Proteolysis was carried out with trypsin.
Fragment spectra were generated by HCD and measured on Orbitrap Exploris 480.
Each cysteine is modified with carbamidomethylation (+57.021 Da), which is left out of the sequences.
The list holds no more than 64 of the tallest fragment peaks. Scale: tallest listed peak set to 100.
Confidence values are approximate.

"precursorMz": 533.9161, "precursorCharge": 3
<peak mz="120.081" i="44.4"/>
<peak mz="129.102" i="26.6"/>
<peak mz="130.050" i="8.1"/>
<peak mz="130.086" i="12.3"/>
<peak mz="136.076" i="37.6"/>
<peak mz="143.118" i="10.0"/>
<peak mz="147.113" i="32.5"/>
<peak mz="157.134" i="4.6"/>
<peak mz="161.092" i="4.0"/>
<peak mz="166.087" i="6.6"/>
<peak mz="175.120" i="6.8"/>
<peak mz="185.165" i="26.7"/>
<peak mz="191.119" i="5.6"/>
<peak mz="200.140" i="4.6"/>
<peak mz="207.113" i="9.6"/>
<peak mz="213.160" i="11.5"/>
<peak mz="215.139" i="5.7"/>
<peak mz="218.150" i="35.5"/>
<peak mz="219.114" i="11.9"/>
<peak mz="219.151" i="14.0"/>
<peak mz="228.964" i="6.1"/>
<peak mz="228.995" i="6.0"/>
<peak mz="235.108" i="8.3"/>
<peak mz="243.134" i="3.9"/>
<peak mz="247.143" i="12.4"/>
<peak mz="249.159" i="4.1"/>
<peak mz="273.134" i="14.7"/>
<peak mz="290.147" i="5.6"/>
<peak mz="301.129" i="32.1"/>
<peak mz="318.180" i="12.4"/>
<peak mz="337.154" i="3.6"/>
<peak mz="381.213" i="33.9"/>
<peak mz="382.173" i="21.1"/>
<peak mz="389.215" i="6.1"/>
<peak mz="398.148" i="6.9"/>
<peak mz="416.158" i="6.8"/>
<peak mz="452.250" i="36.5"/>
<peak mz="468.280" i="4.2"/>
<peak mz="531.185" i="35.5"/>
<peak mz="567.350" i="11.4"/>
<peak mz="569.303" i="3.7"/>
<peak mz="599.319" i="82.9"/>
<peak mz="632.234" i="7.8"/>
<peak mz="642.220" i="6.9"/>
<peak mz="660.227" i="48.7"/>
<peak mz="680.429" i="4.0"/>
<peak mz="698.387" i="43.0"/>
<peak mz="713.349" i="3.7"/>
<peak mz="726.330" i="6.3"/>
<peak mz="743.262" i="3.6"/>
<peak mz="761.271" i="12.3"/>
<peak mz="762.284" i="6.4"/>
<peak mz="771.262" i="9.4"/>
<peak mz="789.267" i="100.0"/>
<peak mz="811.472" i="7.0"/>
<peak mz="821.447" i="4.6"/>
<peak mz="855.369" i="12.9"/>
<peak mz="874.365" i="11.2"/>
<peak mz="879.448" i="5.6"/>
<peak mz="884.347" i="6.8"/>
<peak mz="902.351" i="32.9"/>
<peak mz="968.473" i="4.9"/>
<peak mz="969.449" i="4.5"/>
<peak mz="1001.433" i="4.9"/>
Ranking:
1) HYDDEELVFAYAK (99%)
Modified residues: none; Elemental formula: C74H102N16O24; Cleavages seen: 11 of 12; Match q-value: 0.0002; Residues whose order the peaks leave open: H1-Y2
Peaks accounted for:
| m/z | ion |
|---|---|
| 120.081 | Imm-F |
| 129.102 | y1-H2O |
| 130.086 | y1-NH3 |
| 136.076 | Imm-Y |
| 147.113 | y1 |
| 185.165 | internal LV-CO |
| 191.119 | internal FA-CO |
| 200.140 | y2-H2O |
| 207.113 | internal AY-CO |
| 213.160 | internal LV |
| 215.139 | internal EL-CO |
| 218.150 | y2 |
| 219.114 | internal FA |
| 219.151 | internal VF-CO |
| 235.108 | internal AY |
| 243.134 | internal EL |
| 247.143 | internal VF |
| 273.134 | a2 |
| 301.129 | b2 |
| 318.180 | internal VFA |
| 381.213 | y3 |
| 382.173 | internal FAY |
| 398.148 | b3-H2O |
| 416.158 | b3 |
| 452.250 | y4 |
| 531.185 | b4 |
| 599.319 | y5 |
| 632.234 | a5 |
| 642.220 | b5-H2O |
| 660.227 | b5 |
| 698.387 | y6 |
| 761.271 | a6 |
| 771.262 | b6-H2O |
| 789.267 | b6 |
| 811.472 | y7 |
| 884.347 | b7-H2O |
| 902.351 | b7 |
| 1001.433 | b8 |